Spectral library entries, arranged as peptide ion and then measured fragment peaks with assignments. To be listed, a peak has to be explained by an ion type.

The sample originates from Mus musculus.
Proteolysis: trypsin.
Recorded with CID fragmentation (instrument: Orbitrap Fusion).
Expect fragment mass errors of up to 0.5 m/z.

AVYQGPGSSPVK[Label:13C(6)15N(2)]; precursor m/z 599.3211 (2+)
351.31/0.20 y3
514.24/0.82 y10 2+
582.16/0.65 y6
583.07/0.10 y6 isotope
590.10/1.00 precursor-H2O 2+
679.45/0.28 y7
680.31/0.08 y7 isotope
736.41/0.37 y8
743.23/0.06 b8-NH3
847.30/0.09 b9
864.50/0.10 y9
Est. probability: 99%

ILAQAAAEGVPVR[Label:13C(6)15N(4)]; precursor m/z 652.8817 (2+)
537.48/0.35 y5
639.55/0.15 b7
643.82/0.99 precursor-H2O 2+
666.47/0.19 y6
737.49/0.35 y7
751.50/0.12 b8-NH3
768.49/0.19 b8
825.51/0.64 b9
907.58/0.16 b10-NH3
924.67/1.00 b10
925.74/0.13 b10 isotope
1078.68/0.29 y11
1191.82/0.12 y12
Est. probability: 99%